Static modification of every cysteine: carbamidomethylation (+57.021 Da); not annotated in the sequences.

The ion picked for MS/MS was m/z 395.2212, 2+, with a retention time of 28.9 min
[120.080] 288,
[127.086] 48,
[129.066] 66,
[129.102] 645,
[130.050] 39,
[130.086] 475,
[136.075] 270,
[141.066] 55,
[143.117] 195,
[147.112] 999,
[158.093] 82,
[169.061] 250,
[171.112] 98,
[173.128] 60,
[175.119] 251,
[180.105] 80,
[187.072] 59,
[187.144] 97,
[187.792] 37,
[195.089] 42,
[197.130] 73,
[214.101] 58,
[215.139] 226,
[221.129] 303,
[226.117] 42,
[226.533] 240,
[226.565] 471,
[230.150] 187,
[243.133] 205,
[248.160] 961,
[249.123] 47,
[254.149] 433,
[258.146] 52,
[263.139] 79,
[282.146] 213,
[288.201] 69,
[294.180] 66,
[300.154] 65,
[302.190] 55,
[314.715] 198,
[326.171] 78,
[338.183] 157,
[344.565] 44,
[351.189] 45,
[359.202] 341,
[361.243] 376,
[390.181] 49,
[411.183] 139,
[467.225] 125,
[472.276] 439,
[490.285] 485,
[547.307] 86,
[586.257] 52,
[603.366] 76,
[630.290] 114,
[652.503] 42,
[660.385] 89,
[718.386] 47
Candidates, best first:
#1 EGIEITK	confident
Share of listed intensity explained: 58%
Cleavages seen: 6 of 6
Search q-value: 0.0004
Stretches of unproven order: none
Explained peaks: y1 at 147.112 | y2 at 248.160 | y3 at 361.243 | y4 at 490.285 | y5 at 603.366 | y5^2 at 302.190 | y6 at 660.385 | b2 at 187.072 | b3 at 300.154 | y1-18 at 129.102 | y1-17 at 130.086 | y2-18 at 230.150 | y4-18 at 472.276 | b2-18 at 169.061 | b3-18 at 282.146 | b4-18 at 411.183 | int. GI-28 at 143.117 | int. GI at 171.112 | int. IT-28 at 187.144 | int. IT-18 at 197.130 | int. IT at 215.139 | int. IE at 243.133

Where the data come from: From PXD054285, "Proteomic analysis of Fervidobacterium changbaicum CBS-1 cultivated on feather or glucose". Species: Fervidobacterium changbaicum. Experimental condition: strain: CBS-1; genome: CP026721. The protease here was trypsin. The experiment used Orbitrap Exploris 480 as its mass spectrometer.